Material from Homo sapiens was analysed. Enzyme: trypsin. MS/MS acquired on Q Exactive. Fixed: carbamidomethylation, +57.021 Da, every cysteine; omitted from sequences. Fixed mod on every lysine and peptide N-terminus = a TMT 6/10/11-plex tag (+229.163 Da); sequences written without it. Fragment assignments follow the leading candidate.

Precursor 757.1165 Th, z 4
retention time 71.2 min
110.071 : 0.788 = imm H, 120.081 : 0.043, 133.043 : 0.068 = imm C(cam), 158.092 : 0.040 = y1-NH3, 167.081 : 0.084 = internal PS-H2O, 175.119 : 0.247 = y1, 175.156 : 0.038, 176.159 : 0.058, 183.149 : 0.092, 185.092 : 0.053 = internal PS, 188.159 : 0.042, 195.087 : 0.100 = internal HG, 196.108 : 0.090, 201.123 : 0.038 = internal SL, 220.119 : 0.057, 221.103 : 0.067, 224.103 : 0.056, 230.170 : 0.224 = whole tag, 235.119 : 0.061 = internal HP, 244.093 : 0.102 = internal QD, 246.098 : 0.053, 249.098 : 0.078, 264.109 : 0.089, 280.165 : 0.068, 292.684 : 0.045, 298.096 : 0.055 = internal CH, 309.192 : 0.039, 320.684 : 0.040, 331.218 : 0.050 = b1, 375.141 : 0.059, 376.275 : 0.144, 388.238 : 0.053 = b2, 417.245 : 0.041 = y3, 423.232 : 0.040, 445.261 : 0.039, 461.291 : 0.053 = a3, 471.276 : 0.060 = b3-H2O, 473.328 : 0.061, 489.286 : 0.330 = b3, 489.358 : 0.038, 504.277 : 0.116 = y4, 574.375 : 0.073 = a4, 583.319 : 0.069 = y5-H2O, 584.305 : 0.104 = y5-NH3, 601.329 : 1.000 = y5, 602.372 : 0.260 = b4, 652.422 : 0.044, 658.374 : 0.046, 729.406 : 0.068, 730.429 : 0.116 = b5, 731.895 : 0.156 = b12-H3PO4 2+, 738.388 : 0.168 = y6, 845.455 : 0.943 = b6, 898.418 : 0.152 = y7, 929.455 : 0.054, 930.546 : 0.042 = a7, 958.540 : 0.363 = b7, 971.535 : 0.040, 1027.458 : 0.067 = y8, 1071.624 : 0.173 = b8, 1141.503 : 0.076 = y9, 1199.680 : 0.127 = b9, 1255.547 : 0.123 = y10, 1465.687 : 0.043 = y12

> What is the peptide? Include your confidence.
  TGTLQDLIQHGS(ph)PINNECHPSLER 99%

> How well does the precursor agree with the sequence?
The error is +1.4 ppm relative to the theoretical m/z of 757.1155.